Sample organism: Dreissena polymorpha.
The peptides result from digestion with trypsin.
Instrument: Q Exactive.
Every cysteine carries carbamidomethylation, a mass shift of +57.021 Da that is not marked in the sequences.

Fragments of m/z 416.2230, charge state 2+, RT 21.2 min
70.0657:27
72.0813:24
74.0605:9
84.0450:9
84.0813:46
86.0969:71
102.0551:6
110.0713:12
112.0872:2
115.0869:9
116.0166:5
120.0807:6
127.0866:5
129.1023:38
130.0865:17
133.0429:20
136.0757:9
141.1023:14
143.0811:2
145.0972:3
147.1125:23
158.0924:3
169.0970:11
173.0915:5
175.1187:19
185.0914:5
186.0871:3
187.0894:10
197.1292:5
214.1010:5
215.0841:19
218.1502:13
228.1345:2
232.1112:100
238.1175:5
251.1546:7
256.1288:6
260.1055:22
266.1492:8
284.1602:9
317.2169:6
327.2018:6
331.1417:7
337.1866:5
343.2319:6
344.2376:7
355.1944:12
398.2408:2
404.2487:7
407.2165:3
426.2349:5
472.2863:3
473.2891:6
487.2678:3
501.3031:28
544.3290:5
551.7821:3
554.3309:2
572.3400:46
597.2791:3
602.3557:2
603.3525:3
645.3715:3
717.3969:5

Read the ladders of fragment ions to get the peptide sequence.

The precursor is at m/z 416.2230, its charge is 2+, and its neutral mass is 830.431 Da.

In the y series, reading runs from the C-terminus and begins at water plus a proton (19.018):
y1 147.1125: +128.0947 = K
y2 218.1502: +71.0377 = A
y3 317.2169: +99.0667 = V
y4 404.2487: +87.0318 = S
y5 501.3031: +97.0544 = P
y6 572.3400: +71.0369 = A
Remainder from the last y ion to MH+: 259.10 = a gap that could be C(+57.02) + V, or M + Q

b series (read from the N-terminus; start 1.007, a proton):
b2 260.1055: +259.0982 = a gap that could be C(+57.02) + V, or M + Q
b3 331.1417: +71.0362 = A

That gives [gap 259.0982]APSVAK; these steps do not settle the rest.

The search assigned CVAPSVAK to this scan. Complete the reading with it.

259.0982 = C(+57.02)V (calculated 259.099)
Total: 830.432 Da calculated, 830.431 Da from the precursor.

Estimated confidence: 99%
Identified fragments: 70.0657: imm. P, 72.0813: imm. V, 84.0813: imm. K-NH3, 129.1023: y(1)-H2O, 130.0865: y(1)-NH3, 133.0429: a(1), 141.1023: internal AP-CO, 147.1125: y(1), 169.0970: internal AP, 185.0914: internal PS, 218.1502: y(2), 232.1112: a(2), 238.1175: internal APS-H2O, 251.1546: y(5)^2, 256.1288: internal APS, 260.1055: b(2), 266.1492: internal PSV-H2O, 284.1602: internal PSV, 317.2169: y(3), 327.2018: y(7)-H2O^2, 331.1417: b(3), 355.1944: internal VAPS, 404.2487: y(4), 407.2165: precursor-H2O^2, 501.3031: y(5), 554.3309: y(6)-H2O, 572.3400: y(6)